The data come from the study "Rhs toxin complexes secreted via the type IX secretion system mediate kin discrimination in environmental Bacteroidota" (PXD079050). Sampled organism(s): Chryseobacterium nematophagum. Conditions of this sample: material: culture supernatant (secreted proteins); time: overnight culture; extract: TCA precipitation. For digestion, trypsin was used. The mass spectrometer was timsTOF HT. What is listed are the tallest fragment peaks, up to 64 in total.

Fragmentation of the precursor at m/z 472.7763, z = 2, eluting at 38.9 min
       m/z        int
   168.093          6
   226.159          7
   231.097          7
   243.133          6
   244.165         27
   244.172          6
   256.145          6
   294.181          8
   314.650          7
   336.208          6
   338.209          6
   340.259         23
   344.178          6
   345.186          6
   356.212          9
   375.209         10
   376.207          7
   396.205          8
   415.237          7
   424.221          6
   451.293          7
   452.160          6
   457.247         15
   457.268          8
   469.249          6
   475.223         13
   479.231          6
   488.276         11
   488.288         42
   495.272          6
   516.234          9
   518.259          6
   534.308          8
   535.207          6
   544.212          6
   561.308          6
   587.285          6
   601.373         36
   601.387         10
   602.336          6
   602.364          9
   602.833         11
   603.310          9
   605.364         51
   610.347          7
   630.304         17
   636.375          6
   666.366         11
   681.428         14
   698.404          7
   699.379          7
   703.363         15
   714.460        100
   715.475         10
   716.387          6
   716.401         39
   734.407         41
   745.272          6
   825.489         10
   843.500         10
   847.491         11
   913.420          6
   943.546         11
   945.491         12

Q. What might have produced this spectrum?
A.
- TEIIIMPK 0.99

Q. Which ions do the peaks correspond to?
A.
714.460 y6
488.288 y4
601.373 y5
244.165 y2
340.259 internal-III
843.500 y7
825.489 y7-H2O
375.209 y3
457.268 b4
231.097 b2
344.178 b3

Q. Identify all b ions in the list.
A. b2, b3 and b4.